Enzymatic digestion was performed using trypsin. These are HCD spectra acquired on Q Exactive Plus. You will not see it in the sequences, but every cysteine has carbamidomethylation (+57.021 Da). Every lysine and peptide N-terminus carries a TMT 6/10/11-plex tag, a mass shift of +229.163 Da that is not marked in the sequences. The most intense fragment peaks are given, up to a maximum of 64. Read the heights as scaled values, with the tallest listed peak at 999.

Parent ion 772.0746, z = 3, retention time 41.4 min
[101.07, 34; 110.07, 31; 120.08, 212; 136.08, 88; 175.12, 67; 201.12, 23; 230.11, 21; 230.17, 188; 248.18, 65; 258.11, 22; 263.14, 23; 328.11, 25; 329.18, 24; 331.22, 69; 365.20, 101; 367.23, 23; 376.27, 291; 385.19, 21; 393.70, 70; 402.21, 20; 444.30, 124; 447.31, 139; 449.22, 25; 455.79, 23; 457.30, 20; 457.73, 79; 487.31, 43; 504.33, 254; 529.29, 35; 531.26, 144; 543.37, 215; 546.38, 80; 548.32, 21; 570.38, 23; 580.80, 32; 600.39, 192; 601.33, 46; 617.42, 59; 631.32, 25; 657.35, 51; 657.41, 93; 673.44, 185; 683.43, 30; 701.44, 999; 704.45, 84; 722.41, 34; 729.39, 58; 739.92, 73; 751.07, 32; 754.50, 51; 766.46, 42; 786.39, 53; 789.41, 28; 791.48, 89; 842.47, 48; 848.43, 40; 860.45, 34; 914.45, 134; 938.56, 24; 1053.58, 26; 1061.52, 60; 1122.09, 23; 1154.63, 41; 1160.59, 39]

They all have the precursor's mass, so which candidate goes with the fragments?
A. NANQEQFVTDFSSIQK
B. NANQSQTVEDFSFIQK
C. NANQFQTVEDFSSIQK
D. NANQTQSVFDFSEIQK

A; NANQEQFVTDFSSIQK.

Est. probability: 0.99
Assigned peaks: y1 376.27, y2 504.33, Imm-F 120.08, y3-NH3 600.39, whole tag 230.17, b6 914.45, y5 791.48, y4 704.45, b7 1061.52, y3 617.42, b5 786.39, b4 657.35, y2-NH3 487.31, y8 1154.63, b8 1160.59, b3 529.29, Imm-Q 101.07, y7 1053.58, y6 938.56, SIQ internal 329.18